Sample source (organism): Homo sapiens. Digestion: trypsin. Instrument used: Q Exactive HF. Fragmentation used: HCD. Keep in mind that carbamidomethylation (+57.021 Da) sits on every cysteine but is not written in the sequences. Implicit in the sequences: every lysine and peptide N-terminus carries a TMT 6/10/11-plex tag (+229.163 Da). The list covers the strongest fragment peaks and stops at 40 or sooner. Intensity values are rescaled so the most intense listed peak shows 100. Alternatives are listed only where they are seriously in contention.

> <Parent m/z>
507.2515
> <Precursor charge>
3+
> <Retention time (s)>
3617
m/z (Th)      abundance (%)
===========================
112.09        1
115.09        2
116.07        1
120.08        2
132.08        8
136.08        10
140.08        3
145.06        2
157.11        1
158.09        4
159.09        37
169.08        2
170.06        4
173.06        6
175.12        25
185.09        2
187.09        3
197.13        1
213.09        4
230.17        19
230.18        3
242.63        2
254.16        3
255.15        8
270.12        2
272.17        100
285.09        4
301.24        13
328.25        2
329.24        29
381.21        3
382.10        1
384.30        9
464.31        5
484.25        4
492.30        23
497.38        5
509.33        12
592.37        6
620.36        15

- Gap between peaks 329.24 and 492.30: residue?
  That is a gap of 163.06, so it matches tyrosine (Y) (residue mass 163.06).

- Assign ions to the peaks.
  - y1, 175.12
- y2, 272.17
- y4, 484.25
- y4++, 242.63
- b1, 329.24
- b2, 492.30
- b3, 620.36
- y1-H2O, 157.11
- y1-NH3, 158.09
- y2-H2O, 254.16
- y2-NH3, 255.15
- a1, 301.24
- a2, 464.31
- a3, 592.37
- internal-DP-CO, 185.09
- internal-DP, 213.09
- immonium R-NH3, 112.09
- immonium Y, 136.08
- immonium W, 159.09
- cleaved tag, 230.17

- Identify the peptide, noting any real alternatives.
    VYQWDDPDPR 0.99